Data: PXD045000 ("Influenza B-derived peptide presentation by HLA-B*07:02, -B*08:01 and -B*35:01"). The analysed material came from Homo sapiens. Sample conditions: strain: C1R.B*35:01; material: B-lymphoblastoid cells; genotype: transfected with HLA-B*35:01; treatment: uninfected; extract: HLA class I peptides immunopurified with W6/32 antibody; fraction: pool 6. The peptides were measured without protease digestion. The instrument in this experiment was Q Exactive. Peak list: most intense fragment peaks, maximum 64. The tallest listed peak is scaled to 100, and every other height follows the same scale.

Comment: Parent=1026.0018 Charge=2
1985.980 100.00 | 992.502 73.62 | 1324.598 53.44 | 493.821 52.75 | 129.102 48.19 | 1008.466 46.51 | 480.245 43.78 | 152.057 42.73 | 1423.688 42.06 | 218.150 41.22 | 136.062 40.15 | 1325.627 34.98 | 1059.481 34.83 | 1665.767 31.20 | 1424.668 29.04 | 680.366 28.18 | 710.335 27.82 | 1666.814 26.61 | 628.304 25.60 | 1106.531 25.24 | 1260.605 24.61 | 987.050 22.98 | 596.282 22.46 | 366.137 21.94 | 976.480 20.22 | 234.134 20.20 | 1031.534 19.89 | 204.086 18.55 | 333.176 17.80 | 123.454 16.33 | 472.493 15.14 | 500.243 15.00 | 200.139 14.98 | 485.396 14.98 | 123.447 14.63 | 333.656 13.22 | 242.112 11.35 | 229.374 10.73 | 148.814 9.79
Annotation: 129.102 (y1-H2O), 200.139 (y2-H2O), 218.150 (y2), 333.176 (y3), 480.245 (y4), 500.243 (b5), 628.304 (b6), 680.366 (y6), 710.335 (b7-NH3), 992.502 (y9), 1059.481 (b10), 1106.531 (y10), 1324.598 (y12), 1423.688 (y13), 1665.767 (y15)
Candidate sequences:
* DAAKNQVAM(ox)NPTNTVFDAK (confident)
Formula: C86H139N25O31S; Calculated mass: 2049.9790 Da; Intensity explained: 45%; Cleavages seen: 10 of 18; From protein: Heat shock cognate 71 kDa protein (HSPA8, P11142); Position in protein: 53-71; Protein's organism: Homo sapiens; Neutral mass: 2049.989 Da; Stretches of unproven order: D1-K4, A8-M9, P11-N13, T14-V15, A18-K19